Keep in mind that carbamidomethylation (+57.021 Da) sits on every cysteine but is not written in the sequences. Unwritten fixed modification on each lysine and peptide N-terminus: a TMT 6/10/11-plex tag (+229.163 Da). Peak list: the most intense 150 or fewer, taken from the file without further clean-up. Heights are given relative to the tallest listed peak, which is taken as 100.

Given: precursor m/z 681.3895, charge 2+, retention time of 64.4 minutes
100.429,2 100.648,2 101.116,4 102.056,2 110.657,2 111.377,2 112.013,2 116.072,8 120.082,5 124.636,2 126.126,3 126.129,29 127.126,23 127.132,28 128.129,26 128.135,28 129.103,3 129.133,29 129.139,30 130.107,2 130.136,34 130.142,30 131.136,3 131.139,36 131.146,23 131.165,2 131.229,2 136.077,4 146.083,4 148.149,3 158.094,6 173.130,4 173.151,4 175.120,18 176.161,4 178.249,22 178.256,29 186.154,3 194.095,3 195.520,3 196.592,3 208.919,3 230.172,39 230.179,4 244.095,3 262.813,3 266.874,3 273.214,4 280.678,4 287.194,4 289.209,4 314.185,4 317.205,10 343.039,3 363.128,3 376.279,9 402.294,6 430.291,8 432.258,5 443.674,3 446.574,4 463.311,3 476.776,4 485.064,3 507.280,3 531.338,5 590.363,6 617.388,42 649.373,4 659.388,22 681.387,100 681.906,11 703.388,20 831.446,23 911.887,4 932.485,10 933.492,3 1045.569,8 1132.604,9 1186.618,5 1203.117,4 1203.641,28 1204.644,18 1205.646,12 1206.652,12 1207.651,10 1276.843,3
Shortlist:
#1 SITGDQVTGVR (confidence 99%)
PTMs: only the fixed ones | Elemental formula: C54[13C]4H101N16[15N]O20 | Monoisotopic mass: 1360.7513 Da | Precursor error: +9.6 ppm | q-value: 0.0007 | From protein: Diaminopimelate epimerase (dapF, B8FSD4) | Location: 110-120 | Species: Desulfitobacterium hafniense
Peaks accounted for: 126.126 [reporter], 126.129 [reporter], 127.126 [reporter], 127.132 [reporter], 128.129 [reporter], 128.135 [reporter], 129.133 [reporter], 129.139 [reporter], 130.136 [reporter], 130.142 [reporter], 131.136 [reporter], 131.139 [reporter], 131.146 [reporter], 158.094 [y1-NH3], 175.120 [y1], 230.172 [intact tag], 289.209 [a1], 314.185 [y3-NH3], 317.205 [b1], 402.294 [a2], 430.291 [b2], 432.258 [y4], 531.338 [b3], 659.388 [y6], 681.387 [prec^2+], 703.388 [b5], 831.446 [b6], 932.485 [y9], 933.492 [y9 isotope], 1045.569 [y10]

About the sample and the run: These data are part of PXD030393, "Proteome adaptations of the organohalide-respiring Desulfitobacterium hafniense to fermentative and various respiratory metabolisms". The origin of the sample is Desulfitobacterium hafniense DCB-2. Sample details: strain: DCB-2; material: cells; extract: OFF-Gel peptide fraction; fraction: 06. Proteolysis was carried out with trypsin. The measurements used Orbitrap Fusion Lumos as the mass spectrometer and HCD for fragmentation.